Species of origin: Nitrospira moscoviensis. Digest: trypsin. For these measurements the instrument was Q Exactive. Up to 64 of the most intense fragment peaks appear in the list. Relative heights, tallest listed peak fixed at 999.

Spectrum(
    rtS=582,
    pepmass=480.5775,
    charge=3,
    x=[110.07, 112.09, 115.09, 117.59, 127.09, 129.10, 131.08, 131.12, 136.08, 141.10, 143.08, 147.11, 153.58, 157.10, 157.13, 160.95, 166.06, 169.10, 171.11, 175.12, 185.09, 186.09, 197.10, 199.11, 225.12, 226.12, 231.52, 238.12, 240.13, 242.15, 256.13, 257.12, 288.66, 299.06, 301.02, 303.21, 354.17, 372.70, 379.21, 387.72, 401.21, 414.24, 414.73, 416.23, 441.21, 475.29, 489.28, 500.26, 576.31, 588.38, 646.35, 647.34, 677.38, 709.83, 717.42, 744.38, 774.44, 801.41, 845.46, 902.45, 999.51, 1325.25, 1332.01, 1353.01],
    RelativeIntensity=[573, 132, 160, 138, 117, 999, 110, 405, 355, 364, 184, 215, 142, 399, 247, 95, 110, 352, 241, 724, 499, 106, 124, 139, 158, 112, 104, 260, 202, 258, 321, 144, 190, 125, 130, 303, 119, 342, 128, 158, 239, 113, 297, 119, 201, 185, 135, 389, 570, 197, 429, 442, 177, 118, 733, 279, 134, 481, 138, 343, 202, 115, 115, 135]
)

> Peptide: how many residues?
It contains 15 residues.

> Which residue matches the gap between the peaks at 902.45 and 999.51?
The observed gap, 97.06, agrees with the residue mass of proline (P), 97.05.

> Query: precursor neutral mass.
M = (m/z − 1.00728) × 3 = 1438.711 Da.

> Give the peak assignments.
112.09 immonium R-17; 157.10 a2; 175.12 y1; 185.09 b2; 226.12 internal-GPA; 238.12 b3-18; 240.13 internal-PAA; 256.13 b3; 257.12 internal-AAN; 288.66 y5^2+; 303.21 y2; 354.17 internal-PAAN; 372.70 y7^2+; 401.21 y8^2+; 414.24 y3-18; 441.21 b5; 489.28 y4; 500.26 y10^2+; 576.31 y5; 647.34 y6; 744.38 y7; 801.41 y8; 902.45 y9; 999.51 y10

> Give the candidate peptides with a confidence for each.
1. SPAANPTGPASGEKR (99%)